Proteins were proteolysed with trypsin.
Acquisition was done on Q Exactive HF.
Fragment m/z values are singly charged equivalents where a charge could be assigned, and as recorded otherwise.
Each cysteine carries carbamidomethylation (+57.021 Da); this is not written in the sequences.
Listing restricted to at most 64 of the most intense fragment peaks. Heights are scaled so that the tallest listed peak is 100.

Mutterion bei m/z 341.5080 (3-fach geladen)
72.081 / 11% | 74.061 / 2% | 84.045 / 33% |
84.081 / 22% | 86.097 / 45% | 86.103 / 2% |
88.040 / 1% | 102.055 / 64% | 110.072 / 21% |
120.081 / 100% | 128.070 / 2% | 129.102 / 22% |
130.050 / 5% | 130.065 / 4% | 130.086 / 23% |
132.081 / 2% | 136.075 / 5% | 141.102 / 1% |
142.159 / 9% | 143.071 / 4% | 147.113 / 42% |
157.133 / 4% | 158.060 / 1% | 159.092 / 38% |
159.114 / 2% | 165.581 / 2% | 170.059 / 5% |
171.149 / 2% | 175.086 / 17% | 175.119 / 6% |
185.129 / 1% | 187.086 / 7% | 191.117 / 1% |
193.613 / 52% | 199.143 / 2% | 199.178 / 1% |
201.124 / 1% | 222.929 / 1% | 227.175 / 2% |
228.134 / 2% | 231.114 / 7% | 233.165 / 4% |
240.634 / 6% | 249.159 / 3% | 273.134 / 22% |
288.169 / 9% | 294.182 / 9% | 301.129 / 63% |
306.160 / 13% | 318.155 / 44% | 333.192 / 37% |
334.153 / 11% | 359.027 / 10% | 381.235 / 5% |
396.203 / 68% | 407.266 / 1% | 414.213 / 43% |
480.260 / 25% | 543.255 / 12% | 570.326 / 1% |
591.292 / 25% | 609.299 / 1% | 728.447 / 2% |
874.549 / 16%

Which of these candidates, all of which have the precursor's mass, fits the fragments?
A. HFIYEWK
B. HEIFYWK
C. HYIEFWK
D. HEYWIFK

Choice C, HYIEFWK.

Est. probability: 0.95
Ion assignments: y1 = 147.113, y1^2 = 74.061, y2 = 333.192, y3 = 480.260, y3^2 = 240.634, y4 = 609.299, b2 = 301.129, b3 = 414.213, b4 = 543.255, y1-H2O = 129.102, y1-NH3 = 130.086, y4-H2O = 591.292, b3-H2O = 396.203, a2 = 273.134, int(FW-CO) = 306.160, int(FW) = 334.153, imm. E-H2O = 84.045, imm. K-NH3 = 84.081, imm. L/I = 86.097, imm. E = 102.055, imm. H = 110.072, imm. F = 120.081, imm. Y = 136.075, imm. W = 159.092